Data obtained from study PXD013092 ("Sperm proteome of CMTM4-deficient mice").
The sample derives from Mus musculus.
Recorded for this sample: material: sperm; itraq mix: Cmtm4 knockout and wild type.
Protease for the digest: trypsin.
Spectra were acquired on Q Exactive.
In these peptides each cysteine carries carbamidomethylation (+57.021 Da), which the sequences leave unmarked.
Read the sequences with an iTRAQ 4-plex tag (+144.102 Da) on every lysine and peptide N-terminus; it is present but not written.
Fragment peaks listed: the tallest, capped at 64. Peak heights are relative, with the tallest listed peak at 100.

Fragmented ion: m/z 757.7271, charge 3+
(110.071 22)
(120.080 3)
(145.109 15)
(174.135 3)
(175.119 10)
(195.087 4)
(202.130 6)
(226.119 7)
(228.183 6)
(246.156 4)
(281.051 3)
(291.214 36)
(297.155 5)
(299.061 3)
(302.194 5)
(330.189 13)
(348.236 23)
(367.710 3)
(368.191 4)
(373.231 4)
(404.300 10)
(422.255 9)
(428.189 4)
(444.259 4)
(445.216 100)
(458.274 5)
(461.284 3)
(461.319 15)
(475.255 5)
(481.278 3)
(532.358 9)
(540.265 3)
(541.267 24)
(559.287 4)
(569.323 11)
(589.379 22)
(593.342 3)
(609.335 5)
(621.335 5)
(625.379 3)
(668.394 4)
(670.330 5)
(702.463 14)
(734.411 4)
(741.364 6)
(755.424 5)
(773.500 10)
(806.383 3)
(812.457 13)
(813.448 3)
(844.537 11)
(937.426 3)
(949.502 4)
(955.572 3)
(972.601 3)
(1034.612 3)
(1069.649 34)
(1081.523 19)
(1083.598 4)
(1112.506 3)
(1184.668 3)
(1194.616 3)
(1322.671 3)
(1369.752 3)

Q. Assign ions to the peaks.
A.
  291.214 y1 +K
  422.255 y2 +M
  569.323 y3 +F
  668.394 y4 +V
  755.424 y5 +S
  812.457 y6 +G
  949.502 y7 +H
  475.255 y7^2
  734.411 b4
  367.710 b4^2
  1081.523 b7 +TMD
  541.267 b7^2
  1194.616 b8 +L
  1322.671 b9 +Q
  110.071 immonium H
  120.080 immonium F
  145.109 cleaved tag

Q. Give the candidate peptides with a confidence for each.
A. MKGETMDLQHGSVFMK, very high, 99%

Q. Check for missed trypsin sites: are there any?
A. Number missed: 1, directly after K2.

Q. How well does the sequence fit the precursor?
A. The theoretical value, m/z 757.7268, yields a relative error of +0.3 ppm.

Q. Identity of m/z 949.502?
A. m/z 949.502 represents y7, namely the last 7 residues (HGSVFMK), charge 1+.